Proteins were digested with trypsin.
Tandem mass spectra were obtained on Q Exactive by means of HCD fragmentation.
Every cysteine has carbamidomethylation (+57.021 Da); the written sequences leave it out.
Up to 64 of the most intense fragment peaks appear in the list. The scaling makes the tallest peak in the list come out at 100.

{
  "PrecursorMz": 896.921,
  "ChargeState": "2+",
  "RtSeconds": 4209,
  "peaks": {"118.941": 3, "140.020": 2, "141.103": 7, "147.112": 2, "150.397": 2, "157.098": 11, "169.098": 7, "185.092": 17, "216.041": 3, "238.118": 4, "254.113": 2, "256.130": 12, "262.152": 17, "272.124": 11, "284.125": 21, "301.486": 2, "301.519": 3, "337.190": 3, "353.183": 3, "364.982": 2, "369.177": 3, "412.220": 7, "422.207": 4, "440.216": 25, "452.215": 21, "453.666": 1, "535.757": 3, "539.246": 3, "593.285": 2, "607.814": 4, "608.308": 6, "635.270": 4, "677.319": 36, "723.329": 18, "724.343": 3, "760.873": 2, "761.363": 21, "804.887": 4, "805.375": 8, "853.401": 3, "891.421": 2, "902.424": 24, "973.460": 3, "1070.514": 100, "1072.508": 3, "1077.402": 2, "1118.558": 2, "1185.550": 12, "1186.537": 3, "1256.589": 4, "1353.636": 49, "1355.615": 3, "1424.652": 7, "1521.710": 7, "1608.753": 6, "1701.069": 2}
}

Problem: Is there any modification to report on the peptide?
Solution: Yes. To be listed: deamidation on Q14.

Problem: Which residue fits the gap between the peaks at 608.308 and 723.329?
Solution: The separation is 115.021, consistent with aspartate (D) at residue mass 115.027.

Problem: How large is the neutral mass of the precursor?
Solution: 1791.827 Da, calculated as (m/z − 1.00728) × 2.

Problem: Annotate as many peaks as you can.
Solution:
* 1070.514 = y10
* 1353.636 = y13
* 677.319 = y13²⁺
* 440.216 = b5
* 902.424 = y8
* 452.215 = internal-PAPAD
* 284.125 = internal-PAD
* 761.363 = y15²⁺
* 723.329 = b8
* 262.152 = y2
* 185.092 = b2
* 1185.550 = y11
* 256.130 = internal-SPA
* 157.098 = a2
* 272.124 = b3
* 805.375 = y7
* 169.098 = internal-PA
* 1424.652 = y14
* 1521.710 = y15
* 412.220 = a5
* 141.103 = internal-PA-CO
* 608.308 = b7
* 1608.753 = y16
* 1256.589 = y12
* 238.118 = internal-SPA-H2O
* 635.270 = y5
* 422.207 = b5-H2O
* 804.887 = y16²⁺
* 337.190 = internal-PAPA
* 853.401 = y17²⁺
* 353.183 = internal-PSPA
* 369.177 = b4
* 535.757 = y10²⁺
* 973.460 = y9
* 891.421 = b10
* 254.113 = b3-H2O
* 593.285 = y11²⁺

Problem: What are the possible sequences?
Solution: SPSPAPADPAPAVQ[+0.9840]EDSR
Confidence: 95%

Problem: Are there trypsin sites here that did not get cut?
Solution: No, none.